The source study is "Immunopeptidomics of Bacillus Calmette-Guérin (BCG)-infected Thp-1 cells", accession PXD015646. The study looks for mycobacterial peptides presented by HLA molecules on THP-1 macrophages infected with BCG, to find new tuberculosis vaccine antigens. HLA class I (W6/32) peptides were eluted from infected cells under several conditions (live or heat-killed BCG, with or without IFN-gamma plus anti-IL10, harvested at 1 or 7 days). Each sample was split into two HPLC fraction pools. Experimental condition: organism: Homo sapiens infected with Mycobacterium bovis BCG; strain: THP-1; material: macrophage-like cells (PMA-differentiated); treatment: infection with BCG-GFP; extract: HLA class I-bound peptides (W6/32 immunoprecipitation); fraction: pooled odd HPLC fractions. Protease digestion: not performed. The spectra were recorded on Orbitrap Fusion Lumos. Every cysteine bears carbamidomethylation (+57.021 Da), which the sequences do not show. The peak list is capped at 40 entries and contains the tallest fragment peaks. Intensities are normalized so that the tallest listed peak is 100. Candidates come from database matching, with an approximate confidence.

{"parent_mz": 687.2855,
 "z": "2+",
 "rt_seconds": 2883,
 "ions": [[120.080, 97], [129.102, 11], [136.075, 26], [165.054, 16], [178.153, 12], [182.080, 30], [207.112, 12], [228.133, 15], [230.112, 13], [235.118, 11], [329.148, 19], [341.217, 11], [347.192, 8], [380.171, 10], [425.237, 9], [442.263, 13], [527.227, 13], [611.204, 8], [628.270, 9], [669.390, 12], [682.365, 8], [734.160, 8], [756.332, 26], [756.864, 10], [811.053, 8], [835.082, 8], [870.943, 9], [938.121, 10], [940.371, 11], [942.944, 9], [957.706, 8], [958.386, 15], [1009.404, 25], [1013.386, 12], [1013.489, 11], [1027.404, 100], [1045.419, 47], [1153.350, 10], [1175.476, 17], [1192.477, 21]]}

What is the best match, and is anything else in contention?
HPYETQSDSFY 99%

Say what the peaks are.
m/z 182.08: y1
m/z 329.15: y2
m/z 235.12: b2
m/z 527.23: b4
m/z 628.27: b5
m/z 756.33: b6
m/z 958.39: b8
m/z 1045.42: b9
m/z 1192.48: b10
m/z 380.17: b3-18
m/z 940.37: b8-18
m/z 1027.40: b9-18
m/z 230.11: TQ internal
m/z 120.08: imm F
m/z 136.08: imm Y

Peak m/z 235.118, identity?
m/z 235.118 represents b2, namely the first 2 residues (HP), charge 1+.

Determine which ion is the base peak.
m/z 1027.404 is b9-18: the first 9 residues (HPYETQSDS), charge 1+ after loss of water.

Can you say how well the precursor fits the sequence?
The calculated m/z comes out at 687.2859, for an error of -0.5 ppm.

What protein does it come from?
Protein unc-119 homolog A (UNC119, Q13432, Homo sapiens), residues 210 to 220.